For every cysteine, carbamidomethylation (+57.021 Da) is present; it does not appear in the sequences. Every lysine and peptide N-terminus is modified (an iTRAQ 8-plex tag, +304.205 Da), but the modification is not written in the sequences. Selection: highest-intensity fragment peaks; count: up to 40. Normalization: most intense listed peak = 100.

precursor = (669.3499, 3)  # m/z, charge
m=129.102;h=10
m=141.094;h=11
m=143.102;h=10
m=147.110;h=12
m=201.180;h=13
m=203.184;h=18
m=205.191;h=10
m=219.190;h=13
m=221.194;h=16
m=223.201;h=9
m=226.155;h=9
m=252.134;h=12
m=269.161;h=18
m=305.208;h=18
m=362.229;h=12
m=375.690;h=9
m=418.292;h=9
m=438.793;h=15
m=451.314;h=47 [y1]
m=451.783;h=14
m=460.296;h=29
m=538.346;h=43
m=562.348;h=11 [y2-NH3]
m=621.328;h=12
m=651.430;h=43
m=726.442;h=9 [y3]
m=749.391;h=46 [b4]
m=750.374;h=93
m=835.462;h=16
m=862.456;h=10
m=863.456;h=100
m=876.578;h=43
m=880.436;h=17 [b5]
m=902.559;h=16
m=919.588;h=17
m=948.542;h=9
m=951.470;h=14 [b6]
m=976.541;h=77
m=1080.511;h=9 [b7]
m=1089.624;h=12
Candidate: SIEDMAEEAFQK [firm]
Formula: C73[13C]14H140N20[15N]2O29S; Share of listed intensity explained: 17%; Bonds covered: 6 of 11; From protein: Insulin-degrading enzyme (IDE, A0A0B8RVT7); Location: 873-884

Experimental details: The sample originates from Sus scrofa domesticus. Sample details: run type: fraction series; strain: Duroc x Landrace x Large White crossbred; material: longissimus dorsi skeletal muscle; multiplexed diets: control (1.31% lysine), lysine deficiency (0.83% lysine), lysine rescue, pooled reference; fraction: 8. Digestion was done with trypsin. Fragment spectra were generated by HCD and measured on Orbitrap Fusion.